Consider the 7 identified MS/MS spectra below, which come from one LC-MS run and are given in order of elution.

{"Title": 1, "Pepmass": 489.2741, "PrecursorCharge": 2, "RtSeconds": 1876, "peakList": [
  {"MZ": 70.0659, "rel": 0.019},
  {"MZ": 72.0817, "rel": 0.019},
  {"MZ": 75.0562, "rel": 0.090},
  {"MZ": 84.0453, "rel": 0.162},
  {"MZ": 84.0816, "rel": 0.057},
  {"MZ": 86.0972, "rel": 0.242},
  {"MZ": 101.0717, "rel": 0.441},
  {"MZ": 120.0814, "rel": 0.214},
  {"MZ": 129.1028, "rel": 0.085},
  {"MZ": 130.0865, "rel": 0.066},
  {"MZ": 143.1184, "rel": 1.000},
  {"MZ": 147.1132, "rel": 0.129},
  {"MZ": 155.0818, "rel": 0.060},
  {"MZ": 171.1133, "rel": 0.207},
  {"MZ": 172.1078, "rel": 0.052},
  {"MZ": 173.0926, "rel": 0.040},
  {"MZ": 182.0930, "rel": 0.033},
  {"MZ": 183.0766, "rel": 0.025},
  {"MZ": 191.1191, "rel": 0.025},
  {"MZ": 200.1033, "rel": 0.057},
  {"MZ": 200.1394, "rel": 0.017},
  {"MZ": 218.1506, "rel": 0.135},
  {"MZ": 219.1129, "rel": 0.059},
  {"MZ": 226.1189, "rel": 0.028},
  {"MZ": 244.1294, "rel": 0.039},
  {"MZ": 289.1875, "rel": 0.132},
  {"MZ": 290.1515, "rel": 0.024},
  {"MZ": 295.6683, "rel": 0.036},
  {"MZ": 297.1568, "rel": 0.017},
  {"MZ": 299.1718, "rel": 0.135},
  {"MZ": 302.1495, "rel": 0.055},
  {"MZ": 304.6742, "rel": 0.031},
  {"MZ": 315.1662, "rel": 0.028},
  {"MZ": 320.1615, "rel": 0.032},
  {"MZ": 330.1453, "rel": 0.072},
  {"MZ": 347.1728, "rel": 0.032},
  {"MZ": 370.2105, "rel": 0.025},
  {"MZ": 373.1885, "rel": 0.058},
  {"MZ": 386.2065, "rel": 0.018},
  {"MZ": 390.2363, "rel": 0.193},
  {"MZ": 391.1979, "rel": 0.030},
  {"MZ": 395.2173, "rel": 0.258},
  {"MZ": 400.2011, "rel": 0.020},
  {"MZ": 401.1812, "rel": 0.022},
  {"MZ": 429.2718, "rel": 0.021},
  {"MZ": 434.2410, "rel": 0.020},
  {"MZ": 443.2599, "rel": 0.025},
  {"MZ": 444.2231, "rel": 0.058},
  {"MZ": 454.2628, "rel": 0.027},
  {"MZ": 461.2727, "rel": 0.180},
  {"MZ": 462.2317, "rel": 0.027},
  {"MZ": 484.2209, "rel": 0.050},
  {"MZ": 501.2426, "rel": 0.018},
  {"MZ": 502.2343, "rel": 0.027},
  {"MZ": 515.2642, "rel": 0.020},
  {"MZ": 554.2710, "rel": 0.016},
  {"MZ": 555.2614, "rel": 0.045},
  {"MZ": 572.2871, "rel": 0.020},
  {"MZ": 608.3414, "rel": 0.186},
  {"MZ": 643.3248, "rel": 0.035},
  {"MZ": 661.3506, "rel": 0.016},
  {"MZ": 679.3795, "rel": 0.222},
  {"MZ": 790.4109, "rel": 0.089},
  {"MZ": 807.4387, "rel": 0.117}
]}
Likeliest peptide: GIQAFATAAK
Estimated probability: 99%
Assignments: 84.0453 is imm. Q-NH3; 84.0816 is imm. K-NH3; 86.0972 is imm. L/I; 101.0717 is imm. Q; 120.0814 is imm. F; 129.1028 is y1-H2O; 130.0865 is y1-NH3; 143.1184 is a2; 147.1132 is y1; 155.0818 is int AT-H2O; 171.1133 is b2; 172.1078 is int QA-CO; 173.0926 is int AT; 191.1191 is int AF-CO; 200.1033 is int QA; 200.1394 is y2-H2O; 218.1506 is y2; 219.1129 is int AF; 226.1189 is int ATA-H2O; 244.1294 is int ATA; 289.1875 is y3; 290.1515 is int AFA; 295.6683 is y6-H2O^2+; 299.1718 is b3; 302.1495 is int FAT-H2O; 304.6742 is y6^2+; 315.1662 is int ATAA; 320.1615 is int FAT; 347.1728 is int QAF; 370.2105 is b4; 390.2363 is y4; 391.1979 is int AFAT; 395.2173 is y8-H2O^2+; 443.2599 is y5-H2O; 461.2727 is y5; 608.3414 is y6; 679.3795 is y7; 790.4109 is y8-NH3; 807.4387 is y8

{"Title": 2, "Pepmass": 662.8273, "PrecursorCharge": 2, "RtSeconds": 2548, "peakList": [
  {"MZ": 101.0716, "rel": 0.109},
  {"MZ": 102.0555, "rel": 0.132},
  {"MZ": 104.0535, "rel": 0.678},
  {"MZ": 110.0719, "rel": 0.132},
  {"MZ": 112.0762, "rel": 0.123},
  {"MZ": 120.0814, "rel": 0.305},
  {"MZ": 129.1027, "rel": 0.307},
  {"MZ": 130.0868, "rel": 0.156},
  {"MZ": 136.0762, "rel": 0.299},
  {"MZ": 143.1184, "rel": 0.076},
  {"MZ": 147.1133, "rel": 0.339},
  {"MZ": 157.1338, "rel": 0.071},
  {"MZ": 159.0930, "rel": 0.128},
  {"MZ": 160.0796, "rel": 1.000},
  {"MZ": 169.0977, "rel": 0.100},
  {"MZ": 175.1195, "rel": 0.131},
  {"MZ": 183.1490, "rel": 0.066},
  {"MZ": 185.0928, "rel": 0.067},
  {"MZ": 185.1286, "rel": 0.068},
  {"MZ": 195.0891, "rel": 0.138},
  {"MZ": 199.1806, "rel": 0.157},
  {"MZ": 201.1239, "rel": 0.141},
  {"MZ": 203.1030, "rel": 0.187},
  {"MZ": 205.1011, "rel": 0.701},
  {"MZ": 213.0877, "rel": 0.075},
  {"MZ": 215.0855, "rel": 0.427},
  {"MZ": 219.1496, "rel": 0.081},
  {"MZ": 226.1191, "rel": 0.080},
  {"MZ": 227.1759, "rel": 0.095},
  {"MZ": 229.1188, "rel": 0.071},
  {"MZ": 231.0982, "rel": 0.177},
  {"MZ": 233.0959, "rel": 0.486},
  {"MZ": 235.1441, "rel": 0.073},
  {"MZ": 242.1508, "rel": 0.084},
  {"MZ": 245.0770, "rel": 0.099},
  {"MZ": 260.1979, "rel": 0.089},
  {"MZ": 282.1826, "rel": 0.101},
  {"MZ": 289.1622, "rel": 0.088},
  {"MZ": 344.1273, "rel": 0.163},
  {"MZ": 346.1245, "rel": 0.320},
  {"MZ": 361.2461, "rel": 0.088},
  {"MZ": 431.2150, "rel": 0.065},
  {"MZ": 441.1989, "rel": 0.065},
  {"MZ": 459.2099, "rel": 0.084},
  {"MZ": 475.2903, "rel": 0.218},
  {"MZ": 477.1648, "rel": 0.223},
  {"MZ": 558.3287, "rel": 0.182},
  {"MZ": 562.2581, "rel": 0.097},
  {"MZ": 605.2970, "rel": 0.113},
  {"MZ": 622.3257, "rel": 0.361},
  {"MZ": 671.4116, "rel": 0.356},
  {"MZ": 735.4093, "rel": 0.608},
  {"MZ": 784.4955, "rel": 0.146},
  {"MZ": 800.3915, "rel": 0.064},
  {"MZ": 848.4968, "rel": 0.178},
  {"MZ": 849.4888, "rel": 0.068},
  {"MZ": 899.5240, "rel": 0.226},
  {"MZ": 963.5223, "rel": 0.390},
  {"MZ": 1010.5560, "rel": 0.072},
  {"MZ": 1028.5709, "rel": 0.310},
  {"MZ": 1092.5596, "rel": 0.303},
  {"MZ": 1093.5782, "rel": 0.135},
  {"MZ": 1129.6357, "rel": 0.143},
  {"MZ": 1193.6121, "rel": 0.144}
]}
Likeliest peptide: MTEDILM[Oxidation]NTLK
Estimated probability: 99%
Assignments: 102.0555 is imm. E; 104.0535 is imm. M; 129.1027 is y1-H2O; 130.0868 is y1-NH3; 147.1133 is y1; 199.1806 is int IL-CO; 201.1239 is int DI-CO; 203.1030 is int TE-CO; 205.1011 is a2; 213.0877 is int TE-H2O; 215.0855 is b2-H2O; 227.1759 is int IL; 229.1188 is int DI; 231.0982 is int TE; 233.0959 is b2; 245.0770 is int ED; 260.1979 is y2; 344.1273 is b3-H2O; 346.1245 is int TED; 361.2461 is y3; 459.2099 is int TEDI; 475.2903 is y4; 477.1648 is b4; 558.3287 is y5-CH4SO; 605.2970 is y5-NH3; 622.3257 is y5; 671.4116 is y6-CH4SO; 735.4093 is y6; 784.4955 is y7-CH4SO; 848.4968 is y7; 899.5240 is y8-CH4SO; 963.5223 is y8; 1028.5709 is y9-CH4SO; 1092.5596 is y9; 1193.6121 is y10

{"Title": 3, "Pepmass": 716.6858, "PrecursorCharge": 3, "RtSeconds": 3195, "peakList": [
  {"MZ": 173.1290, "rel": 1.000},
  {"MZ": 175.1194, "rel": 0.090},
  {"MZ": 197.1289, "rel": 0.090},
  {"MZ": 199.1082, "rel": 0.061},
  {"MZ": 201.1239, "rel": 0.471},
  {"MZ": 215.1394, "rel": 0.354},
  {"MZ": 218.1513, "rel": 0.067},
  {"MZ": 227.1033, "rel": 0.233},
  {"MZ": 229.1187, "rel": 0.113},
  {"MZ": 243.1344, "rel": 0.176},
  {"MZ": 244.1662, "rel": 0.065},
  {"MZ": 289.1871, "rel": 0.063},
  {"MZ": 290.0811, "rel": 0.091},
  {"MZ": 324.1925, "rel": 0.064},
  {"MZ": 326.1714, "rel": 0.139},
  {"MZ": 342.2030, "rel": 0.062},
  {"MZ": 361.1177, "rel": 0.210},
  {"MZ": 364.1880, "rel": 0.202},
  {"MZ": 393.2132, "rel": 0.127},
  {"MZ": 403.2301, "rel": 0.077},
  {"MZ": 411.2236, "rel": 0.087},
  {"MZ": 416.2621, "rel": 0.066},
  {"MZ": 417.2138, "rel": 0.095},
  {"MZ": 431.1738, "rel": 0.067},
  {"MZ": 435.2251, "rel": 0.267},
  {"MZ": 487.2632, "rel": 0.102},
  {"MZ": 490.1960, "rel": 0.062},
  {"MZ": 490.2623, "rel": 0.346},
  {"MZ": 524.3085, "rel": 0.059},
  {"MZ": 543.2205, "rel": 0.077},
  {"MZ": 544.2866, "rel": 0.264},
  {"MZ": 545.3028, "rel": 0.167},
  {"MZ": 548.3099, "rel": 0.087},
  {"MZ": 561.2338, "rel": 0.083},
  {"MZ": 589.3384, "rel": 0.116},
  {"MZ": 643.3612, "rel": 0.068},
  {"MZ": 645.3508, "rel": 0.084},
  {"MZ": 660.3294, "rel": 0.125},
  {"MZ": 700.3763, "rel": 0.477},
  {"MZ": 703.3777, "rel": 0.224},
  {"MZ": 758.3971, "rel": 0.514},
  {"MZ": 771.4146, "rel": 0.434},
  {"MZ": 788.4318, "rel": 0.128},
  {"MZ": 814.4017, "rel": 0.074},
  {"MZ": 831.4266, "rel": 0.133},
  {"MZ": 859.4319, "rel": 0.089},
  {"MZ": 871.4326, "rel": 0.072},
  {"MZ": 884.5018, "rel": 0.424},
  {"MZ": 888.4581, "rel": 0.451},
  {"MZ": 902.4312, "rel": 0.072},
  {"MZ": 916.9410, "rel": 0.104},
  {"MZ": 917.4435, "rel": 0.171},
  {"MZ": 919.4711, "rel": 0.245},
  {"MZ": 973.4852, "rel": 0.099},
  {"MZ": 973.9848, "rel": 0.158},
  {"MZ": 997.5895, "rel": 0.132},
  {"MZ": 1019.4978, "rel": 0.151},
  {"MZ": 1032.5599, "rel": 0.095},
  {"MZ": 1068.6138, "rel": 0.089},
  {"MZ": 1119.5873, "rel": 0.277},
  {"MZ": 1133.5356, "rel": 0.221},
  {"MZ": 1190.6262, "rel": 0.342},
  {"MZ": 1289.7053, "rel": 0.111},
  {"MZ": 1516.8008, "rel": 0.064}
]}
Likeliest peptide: EIVSLC[Carbamidomethyl]EAINMGQNVSNAAK
Estimated probability: 99%
Assignments: 201.1239 is y2-NH3; 215.1394 is a2; 218.1513 is y2; 243.1344 is b2; 289.1871 is y3; 324.1925 is b3-H2O; 342.2030 is b3; 361.1177 is int C[Carbamidomethyl]EA; 403.2301 is y4; 411.2236 is b4-H2O; 431.1738 is int NMGQ; 490.1960 is int SLC[Carbamidomethyl]E; 490.2623 is y5; 524.3085 is b5-H2O; 589.3384 is y6; 703.3777 is y7; 814.4017 is y8-NH3; 831.4266 is y8; 871.4326 is y9-NH3; 888.4581 is y9; 902.4312 is b8; 1019.4978 is y10; 1133.5356 is y11

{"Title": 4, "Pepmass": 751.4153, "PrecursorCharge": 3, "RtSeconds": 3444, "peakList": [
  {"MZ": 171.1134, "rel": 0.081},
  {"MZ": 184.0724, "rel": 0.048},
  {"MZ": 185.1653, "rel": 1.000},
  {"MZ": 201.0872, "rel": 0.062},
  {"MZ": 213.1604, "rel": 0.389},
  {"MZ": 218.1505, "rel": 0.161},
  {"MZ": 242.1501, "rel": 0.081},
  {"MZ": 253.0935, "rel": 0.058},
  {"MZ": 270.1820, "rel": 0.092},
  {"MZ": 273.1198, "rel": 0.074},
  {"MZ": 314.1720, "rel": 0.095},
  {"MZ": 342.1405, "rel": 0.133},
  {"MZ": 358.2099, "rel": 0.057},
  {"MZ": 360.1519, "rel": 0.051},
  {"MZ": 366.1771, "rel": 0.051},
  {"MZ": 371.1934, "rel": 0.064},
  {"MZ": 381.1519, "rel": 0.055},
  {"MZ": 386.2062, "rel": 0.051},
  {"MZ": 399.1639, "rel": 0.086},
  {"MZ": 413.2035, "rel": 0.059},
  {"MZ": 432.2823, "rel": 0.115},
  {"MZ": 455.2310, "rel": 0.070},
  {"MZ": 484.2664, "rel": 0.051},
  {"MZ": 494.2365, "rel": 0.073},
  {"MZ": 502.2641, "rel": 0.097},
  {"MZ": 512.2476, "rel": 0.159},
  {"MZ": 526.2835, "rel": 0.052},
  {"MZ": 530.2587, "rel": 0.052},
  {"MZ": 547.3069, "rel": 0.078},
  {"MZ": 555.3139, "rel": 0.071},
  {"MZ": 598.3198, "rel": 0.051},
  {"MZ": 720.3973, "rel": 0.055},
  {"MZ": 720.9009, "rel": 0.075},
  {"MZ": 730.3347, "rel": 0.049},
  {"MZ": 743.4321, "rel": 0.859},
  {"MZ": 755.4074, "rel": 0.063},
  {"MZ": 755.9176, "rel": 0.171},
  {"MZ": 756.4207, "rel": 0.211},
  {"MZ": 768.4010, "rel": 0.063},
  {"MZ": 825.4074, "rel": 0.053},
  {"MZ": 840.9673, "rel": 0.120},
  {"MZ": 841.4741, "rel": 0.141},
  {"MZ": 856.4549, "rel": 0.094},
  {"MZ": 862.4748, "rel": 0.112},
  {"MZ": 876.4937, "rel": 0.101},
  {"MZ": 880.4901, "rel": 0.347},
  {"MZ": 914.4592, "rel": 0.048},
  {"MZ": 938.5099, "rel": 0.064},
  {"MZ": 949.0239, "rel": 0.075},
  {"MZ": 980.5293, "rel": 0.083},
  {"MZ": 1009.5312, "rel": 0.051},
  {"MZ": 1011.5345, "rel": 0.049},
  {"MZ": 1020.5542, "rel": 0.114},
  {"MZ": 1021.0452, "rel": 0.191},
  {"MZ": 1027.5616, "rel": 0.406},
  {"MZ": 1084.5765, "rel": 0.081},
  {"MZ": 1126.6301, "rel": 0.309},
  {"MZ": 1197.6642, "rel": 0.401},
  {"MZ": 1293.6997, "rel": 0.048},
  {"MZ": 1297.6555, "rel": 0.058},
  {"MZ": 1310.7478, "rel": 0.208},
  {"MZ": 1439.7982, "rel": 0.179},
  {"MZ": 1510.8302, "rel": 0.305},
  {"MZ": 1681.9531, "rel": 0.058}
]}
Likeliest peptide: VLGSGSAGIAELAVFHPVDTIAK
Estimated probability: 99%
Assignments: 171.1134 is int LG; 185.1653 is a2; 201.0872 is int AE; 213.1604 is b2; 218.1505 is y2; 242.1501 is int AGI; 270.1820 is b3; 273.1198 is int GSAG; 314.1720 is int IAE; 371.1934 is int GIAE; 413.2035 is int PVDT; 432.2823 is y4; 547.3069 is y5; 720.3973 is y13^2+; 720.9009 is y13^2+ isotope; 743.4321 is y7; 755.4074 is b16^2+; 755.9176 is y14^2+; 756.4207 is y14^2+ isotope; 840.9673 is y16^2+; 841.4741 is y16^2+ isotope; 862.4748 is y8-H2O; 876.4937 is y17^2+; 880.4901 is y8; 1011.5345 is y21-H2O^2+; 1020.5542 is y21^2+; 1027.5616 is y9; 1197.6642 is y11; 1310.7478 is y12; 1439.7982 is y13; 1510.8302 is y14

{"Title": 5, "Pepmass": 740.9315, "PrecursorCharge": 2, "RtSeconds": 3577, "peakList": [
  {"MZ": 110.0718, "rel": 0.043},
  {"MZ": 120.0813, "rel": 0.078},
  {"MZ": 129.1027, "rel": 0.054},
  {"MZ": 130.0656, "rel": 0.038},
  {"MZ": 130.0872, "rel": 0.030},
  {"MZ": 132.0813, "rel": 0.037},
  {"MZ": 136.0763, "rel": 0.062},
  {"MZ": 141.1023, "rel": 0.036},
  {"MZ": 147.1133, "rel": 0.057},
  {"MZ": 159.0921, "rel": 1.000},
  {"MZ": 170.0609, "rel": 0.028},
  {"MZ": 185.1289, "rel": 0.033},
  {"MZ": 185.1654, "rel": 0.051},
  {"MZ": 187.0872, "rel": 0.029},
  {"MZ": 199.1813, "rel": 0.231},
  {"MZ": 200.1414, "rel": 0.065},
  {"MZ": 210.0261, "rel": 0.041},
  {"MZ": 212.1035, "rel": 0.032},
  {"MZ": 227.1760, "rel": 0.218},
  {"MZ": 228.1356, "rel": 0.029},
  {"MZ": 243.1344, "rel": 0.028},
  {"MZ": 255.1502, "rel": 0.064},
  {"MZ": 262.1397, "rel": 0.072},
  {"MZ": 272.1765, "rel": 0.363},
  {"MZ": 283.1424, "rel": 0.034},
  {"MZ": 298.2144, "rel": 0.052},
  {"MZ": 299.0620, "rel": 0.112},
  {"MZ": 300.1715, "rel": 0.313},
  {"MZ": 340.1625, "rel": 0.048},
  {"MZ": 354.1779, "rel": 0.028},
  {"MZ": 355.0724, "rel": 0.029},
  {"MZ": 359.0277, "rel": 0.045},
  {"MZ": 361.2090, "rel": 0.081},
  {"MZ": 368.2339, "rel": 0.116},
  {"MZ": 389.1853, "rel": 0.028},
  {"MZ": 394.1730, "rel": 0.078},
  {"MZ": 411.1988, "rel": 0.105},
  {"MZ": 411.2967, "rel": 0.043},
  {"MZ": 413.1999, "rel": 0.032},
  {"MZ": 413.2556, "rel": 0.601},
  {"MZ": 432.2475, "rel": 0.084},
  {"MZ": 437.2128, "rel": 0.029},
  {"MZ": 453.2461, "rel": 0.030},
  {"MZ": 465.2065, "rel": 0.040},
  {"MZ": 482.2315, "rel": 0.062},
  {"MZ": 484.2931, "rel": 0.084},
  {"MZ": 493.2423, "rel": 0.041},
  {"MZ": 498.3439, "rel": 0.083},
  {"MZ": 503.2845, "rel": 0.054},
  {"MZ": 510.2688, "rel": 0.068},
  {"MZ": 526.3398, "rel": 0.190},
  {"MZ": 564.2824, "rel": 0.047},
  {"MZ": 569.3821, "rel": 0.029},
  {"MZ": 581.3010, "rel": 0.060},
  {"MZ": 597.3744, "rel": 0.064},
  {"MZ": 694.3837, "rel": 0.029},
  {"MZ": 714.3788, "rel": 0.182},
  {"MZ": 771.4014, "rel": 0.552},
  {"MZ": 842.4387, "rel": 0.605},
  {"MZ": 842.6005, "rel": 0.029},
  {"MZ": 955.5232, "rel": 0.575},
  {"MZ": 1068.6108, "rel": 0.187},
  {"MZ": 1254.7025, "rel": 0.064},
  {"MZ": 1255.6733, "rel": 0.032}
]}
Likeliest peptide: LLWIIAGPNAAVDK
Estimated probability: 99%
Assignments: 129.1027 is y1-H2O; 130.0872 is y1-NH3; 147.1133 is y1; 159.0921 is imm. W; 185.1289 is int IA; 199.1813 is a2; 212.1035 is int PN; 227.1760 is b2; 262.1397 is y2; 272.1765 is int LW-CO; 283.1424 is int PNA; 298.2144 is int IIA; 300.1715 is int LW; 340.1625 is int AGPN; 354.1779 is int PNAA; 361.2090 is y3; 413.2556 is b3; 432.2475 is y4; 453.2461 is int PNAAV; 484.2931 is int WIIA; 498.3439 is a4; 503.2845 is y5; 526.3398 is b4; 714.3788 is y7; 771.4014 is y8; 842.4387 is y9; 955.5232 is y10; 1068.6108 is y11

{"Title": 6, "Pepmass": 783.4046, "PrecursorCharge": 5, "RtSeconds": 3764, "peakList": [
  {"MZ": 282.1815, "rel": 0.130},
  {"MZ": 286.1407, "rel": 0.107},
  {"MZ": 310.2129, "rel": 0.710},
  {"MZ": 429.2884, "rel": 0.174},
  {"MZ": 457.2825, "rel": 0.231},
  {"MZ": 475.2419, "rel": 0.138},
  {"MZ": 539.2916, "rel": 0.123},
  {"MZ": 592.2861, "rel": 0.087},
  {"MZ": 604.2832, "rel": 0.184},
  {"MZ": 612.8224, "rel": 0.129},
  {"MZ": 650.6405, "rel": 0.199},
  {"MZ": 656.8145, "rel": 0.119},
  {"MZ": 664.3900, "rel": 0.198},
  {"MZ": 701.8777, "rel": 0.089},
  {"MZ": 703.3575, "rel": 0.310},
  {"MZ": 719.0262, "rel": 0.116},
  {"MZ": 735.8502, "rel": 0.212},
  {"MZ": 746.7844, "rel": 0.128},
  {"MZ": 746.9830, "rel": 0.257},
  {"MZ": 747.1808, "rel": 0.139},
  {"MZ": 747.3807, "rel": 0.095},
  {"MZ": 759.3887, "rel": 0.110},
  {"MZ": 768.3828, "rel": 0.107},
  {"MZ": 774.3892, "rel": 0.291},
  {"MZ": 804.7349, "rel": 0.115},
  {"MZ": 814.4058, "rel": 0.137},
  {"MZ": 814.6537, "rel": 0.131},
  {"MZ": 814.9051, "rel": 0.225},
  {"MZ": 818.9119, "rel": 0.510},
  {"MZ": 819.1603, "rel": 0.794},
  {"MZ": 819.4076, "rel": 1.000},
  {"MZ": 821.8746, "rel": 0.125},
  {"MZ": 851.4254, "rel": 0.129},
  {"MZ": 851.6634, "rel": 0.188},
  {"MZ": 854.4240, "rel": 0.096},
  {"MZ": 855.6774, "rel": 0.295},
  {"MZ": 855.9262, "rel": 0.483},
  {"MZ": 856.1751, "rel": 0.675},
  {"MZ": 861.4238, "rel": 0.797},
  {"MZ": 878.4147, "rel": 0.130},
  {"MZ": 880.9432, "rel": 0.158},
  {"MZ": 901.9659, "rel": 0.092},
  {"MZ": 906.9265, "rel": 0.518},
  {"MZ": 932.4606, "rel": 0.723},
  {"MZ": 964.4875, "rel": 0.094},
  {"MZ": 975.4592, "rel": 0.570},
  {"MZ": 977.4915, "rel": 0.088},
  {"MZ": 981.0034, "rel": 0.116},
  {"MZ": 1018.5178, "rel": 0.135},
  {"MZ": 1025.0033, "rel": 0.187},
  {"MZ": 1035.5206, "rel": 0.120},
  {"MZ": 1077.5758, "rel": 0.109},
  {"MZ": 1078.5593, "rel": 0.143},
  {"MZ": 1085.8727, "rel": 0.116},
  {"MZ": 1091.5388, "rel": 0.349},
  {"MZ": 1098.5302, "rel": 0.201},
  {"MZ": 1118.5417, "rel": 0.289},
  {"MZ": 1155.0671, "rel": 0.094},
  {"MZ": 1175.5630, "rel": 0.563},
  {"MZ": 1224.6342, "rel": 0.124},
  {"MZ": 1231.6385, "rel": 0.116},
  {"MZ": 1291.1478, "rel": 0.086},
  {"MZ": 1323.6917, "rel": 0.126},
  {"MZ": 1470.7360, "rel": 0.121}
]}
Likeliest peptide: IAPLVFPAASQHTATVIFVHGLGDTGHGWASAVENWR
Estimated probability: 99%
Assignments: 282.1815 is b3; 286.1407 is int LGD; 310.2129 is int PLV; 457.2825 is int PLVF; 475.2419 is y3; 592.2861 is int PAASQH; 604.2832 is y4; 650.6405 is y18^3+; 656.8145 is y11^2+; 703.3575 is y5; 735.8502 is y13^2+; 774.3892 is y6; 821.8746 is y15^2+; 861.4238 is y7; 878.4147 is y16^2+; 906.9265 is y17^2+; 932.4606 is y8; 975.4592 is y18^2+; 1091.5388 is y31^3+; 1098.5302 is y20^2+; 1118.5417 is y9; 1155.0671 is y21^2+; 1175.5630 is y10

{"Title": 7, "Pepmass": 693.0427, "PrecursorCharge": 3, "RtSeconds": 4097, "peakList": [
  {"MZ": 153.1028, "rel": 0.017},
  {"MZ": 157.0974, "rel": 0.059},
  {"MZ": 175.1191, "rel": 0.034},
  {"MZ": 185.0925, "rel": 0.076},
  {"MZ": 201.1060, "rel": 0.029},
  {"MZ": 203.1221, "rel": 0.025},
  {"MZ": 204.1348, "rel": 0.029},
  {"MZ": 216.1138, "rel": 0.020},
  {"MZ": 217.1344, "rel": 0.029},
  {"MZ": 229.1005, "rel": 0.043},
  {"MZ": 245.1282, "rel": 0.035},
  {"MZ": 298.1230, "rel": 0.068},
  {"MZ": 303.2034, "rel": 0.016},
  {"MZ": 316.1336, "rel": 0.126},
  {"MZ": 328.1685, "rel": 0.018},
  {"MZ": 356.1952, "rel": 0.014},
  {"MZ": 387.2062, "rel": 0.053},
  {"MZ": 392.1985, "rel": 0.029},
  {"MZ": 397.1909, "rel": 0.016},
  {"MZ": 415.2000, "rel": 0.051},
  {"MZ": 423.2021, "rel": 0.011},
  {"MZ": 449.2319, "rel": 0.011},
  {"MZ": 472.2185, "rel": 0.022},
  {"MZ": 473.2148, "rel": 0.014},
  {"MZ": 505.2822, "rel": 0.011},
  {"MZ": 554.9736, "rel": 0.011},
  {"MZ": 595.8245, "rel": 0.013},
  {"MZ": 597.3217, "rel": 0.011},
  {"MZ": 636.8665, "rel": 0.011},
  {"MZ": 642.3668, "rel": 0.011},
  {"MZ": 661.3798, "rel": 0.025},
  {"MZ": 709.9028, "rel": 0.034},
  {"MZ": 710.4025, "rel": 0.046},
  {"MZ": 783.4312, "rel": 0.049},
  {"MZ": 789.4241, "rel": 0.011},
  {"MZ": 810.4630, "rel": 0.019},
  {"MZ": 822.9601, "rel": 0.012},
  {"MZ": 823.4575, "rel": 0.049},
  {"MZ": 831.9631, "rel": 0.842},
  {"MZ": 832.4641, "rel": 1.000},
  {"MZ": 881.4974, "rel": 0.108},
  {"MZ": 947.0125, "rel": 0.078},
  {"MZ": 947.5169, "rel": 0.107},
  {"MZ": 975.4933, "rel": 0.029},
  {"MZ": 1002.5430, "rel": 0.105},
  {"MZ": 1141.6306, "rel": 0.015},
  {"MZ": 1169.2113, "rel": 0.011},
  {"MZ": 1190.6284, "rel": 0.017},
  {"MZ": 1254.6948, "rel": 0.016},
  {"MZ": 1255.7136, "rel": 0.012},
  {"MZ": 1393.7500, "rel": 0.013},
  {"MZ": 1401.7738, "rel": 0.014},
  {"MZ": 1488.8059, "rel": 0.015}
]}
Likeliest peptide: SPMVPFFIRPISTMLANR
Estimated probability: 90%
Assignments: 157.0974 is a2; 175.1191 is y1; 185.0925 is b2; 201.1060 is int PM-CO; 217.1344 is int PF-CO; 229.1005 is int PM; 245.1282 is int PF; 298.1230 is b3-H2O; 316.1336 is b3; 328.1685 is int PMV; 387.2062 is a4; 392.1985 is int PFF; 397.1909 is b4-H2O; 415.2000 is b4; 505.2822 is int PFFI; 661.3798 is int PFFIR; 709.9028 is y12^2+; 710.4025 is y12^2+ isotope; 783.4312 is y13^2+; 822.9601 is y14-H2O^2+; 823.4575 is y14-NH3^2+; 831.9631 is y14^2+; 832.4641 is y14^2+ isotope; 881.4974 is y15^2+; 947.0125 is y16^2+; 947.5169 is y16^2+ isotope; 1002.5430 is y9; 1254.6948 is y11-NH3; 1401.7738 is y12-NH3

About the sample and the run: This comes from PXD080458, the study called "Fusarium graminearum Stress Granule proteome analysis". The sample originates from Fusarium graminearum. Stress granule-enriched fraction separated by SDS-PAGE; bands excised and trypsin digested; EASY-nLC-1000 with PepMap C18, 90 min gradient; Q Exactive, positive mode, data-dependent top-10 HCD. Experimental condition: extract: stress granule-enriched fraction. Proteins were subjected to digestion with trypsin. Instrument for these spectra: Q Exactive.